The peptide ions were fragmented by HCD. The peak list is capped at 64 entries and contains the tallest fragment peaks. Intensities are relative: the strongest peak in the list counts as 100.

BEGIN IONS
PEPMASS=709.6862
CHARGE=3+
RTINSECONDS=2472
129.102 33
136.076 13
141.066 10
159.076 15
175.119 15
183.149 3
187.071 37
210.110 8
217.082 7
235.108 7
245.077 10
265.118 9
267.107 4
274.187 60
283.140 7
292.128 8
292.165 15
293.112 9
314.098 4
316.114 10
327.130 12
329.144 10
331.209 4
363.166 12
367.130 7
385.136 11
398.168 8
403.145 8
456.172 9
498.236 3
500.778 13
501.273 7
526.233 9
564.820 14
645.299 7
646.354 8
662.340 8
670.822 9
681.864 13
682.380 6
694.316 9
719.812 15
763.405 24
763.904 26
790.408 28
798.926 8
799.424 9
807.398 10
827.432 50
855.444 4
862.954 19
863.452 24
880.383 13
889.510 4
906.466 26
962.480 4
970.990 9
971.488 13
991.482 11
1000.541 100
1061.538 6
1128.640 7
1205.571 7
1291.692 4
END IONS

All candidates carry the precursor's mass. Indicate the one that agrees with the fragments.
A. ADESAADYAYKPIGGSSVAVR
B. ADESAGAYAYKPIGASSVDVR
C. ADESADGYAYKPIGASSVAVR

ADESAGAYAYKPIGASSVDVR, listed as B. Matched b and y ions stand at 9 for A, 20 for B and 9 for C.

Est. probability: 99%
Assignments: 175.12 = y1 | 274.19 = y2 | 662.34 = y6 | 790.41 = y8 | 1000.54 = y10 | 500.78 = y10^2 | 1128.64 = y11 | 564.82 = y11^2 | 1291.69 = y12 | 646.35 = y12^2 | 681.86 = y13^2 | 763.41 = y14^2 | 798.93 = y15^2 | 827.43 = y16^2 | 862.95 = y17^2 | 906.47 = y18^2 | 970.99 = y19^2 | 187.07 = b2 | 316.11 = b3 | 403.15 = b4 | 962.48 = y19-17^2 | 385.14 = b4-18 | 456.17 = b5-18 | 159.08 = a2 | 217.08 = int(ES) | 235.11 = int(AY) | 245.08 = int(DE) | 292.13 = int(GAY) | 292.17 = int(YK) | 363.17 = int(AGAY) | 398.17 = int(YAY) | 136.08 = immonium Y | 763.90 = y14^2 M+1 | 799.42 = y15^2 M+1 | 863.45 = y17^2 M+1 | 971.49 = y19^2 M+1